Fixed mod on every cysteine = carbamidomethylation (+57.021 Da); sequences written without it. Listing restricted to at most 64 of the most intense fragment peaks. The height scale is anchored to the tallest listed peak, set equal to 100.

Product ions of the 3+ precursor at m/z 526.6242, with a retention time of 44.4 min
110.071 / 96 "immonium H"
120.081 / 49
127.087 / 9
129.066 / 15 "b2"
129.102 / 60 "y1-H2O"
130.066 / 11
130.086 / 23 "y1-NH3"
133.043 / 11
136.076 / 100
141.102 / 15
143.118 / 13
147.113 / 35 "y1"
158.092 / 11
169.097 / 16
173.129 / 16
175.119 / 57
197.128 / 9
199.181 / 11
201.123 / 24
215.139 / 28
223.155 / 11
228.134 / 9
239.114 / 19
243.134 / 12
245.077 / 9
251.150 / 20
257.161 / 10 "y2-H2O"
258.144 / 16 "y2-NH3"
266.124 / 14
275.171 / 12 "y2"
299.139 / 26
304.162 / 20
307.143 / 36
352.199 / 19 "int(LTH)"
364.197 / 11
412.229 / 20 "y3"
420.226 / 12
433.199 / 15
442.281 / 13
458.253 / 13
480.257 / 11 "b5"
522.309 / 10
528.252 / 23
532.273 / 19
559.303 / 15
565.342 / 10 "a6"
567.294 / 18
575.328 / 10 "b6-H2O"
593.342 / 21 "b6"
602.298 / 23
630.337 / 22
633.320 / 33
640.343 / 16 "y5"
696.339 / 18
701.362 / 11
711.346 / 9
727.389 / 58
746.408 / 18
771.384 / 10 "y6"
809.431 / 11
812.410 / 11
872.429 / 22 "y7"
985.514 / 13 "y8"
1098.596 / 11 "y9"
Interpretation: AGLTHLITMDLHQK
Posterior probability: 65%
Other candidates: AGLTHIITMDLHQK 25%
Measured neutral mass: 1576.851 Da
Likely co-fragmented peptide: KVAGMDVELTVEER (3+, m/z 525.94): 175.119 -> y1 | 304.162 -> y2 | 532.273 -> y4 | 602.298 -> b6 | 633.320 -> y5 | 701.362 -> b7 | 746.408 -> y6

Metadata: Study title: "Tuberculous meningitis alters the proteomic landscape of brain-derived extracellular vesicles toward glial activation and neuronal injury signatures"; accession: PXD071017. The biological material was derived from Oryctolagus cuniculus. Proteolysis was carried out with trypsin. Data were collected on Orbitrap Exploris 240.